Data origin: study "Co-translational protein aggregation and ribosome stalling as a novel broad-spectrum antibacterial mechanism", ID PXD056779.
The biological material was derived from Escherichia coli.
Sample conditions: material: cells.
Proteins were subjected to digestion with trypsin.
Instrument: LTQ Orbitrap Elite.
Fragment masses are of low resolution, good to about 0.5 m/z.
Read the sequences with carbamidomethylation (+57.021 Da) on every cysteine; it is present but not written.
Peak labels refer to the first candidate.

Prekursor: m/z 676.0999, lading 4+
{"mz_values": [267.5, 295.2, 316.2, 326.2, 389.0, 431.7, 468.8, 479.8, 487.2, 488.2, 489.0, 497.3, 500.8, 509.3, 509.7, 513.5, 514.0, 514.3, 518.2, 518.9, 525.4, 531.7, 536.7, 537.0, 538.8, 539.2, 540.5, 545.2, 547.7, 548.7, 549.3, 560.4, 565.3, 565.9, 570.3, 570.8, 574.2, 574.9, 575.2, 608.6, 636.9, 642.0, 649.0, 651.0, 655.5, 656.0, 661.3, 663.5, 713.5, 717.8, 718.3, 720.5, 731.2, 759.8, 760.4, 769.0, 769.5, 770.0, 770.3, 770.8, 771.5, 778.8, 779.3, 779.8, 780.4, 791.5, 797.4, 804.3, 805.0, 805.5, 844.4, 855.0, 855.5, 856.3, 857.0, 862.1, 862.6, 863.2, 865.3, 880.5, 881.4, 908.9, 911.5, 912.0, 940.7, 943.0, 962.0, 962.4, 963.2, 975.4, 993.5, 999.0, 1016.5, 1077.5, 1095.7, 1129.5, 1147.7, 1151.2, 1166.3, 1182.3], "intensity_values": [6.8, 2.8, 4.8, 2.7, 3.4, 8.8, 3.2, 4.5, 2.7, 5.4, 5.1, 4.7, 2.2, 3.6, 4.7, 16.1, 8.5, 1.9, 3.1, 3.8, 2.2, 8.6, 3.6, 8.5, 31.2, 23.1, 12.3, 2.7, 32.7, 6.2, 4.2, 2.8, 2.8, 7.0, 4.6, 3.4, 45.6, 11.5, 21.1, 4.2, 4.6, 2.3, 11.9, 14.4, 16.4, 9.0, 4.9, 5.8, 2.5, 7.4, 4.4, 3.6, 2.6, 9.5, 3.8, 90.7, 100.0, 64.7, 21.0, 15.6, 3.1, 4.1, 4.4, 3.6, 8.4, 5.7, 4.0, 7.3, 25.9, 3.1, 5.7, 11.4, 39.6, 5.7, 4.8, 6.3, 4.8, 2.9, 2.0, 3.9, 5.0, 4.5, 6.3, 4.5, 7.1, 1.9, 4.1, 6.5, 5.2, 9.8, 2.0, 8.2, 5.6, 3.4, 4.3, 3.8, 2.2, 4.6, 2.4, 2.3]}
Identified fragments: 295.2 (b2); 537.0 (y15+++); 547.7 (b9++); 574.2 (y5-H2O); 769.0 (y14++); 779.3 (b6); 855.0 (y16++); 880.5 (b7); 975.4 (b8-H2O); 993.5 (b8)
Top hit: M[Oxidation]FQQEVTITAPN[Deamidated]GLHTRPAAQFVK (0.50)
Neutral mass: 2700.370 Da